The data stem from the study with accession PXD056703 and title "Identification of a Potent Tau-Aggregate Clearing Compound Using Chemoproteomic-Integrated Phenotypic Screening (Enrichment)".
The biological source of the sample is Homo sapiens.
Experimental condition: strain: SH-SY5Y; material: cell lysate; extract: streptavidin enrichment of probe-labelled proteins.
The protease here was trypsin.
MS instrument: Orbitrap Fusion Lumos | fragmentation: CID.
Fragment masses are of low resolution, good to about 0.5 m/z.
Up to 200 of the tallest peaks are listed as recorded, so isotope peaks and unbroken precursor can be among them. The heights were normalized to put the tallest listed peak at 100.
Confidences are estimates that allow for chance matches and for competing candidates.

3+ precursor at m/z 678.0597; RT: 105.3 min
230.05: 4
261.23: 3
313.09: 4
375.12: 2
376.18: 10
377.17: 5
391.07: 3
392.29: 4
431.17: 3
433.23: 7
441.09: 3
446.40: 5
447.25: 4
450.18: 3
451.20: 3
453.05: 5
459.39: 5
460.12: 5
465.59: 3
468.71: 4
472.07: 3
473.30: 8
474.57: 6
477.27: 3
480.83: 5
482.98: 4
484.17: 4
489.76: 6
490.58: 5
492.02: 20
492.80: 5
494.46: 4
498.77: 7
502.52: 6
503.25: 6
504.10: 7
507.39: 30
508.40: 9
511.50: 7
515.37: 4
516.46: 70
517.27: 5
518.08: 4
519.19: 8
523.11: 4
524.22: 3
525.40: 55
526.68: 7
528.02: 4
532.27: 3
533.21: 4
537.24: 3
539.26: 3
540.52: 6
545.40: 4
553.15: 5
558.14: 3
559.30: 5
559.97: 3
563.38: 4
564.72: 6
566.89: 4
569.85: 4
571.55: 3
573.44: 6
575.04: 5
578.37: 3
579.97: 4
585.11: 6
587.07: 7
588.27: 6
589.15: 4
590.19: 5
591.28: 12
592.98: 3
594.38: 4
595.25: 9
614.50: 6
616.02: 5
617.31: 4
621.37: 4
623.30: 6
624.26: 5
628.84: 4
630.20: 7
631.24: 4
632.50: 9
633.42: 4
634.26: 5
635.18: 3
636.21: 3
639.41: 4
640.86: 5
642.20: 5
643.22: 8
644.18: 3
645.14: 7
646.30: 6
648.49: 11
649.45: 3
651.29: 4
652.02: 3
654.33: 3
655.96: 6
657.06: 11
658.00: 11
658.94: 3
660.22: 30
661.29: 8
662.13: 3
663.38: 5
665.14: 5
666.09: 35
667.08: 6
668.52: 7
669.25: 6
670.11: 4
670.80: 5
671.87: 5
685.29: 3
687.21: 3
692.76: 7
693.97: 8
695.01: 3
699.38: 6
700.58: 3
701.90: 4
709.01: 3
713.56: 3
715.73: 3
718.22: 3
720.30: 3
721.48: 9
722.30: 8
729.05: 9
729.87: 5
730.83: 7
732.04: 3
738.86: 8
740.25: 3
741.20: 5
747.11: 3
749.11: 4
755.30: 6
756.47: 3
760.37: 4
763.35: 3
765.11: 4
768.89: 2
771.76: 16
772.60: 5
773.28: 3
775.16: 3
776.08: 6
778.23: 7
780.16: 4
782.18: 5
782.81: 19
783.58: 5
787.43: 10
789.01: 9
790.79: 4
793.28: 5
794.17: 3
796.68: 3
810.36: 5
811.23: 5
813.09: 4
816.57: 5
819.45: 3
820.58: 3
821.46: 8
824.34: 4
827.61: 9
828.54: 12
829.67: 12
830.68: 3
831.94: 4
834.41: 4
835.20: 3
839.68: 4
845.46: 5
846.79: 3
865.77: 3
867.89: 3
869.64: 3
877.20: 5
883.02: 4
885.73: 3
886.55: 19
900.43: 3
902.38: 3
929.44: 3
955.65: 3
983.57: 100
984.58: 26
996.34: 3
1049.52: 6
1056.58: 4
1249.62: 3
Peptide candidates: {"FLNDTTK(tmt)PVGLLLSER": "99%"}
Modified residues: a TMT 6/10/11-plex tag on K7; Chemical formula: C89[13C]4H155N22[15N]O27; Calculated monoisotopic mass: 2031.1567 Da; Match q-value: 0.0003; Order not fixed by the main ion series: F1-L2, T6-K7, P8-V9, G10-L11, L12-R16
Identified fragments:
m/z 261.23: b2
m/z 473.30: b4-NH3
m/z 516.46: b7-H2O++
m/z 525.40: b7++
m/z 591.28: b5
m/z 617.31: y5
m/z 721.48: y11++
m/z 771.76: y12++
m/z 787.43: y7
m/z 829.67: y13++
m/z 886.55: y8 or y14++
m/z 983.57: y9
m/z 984.58: y9 iso1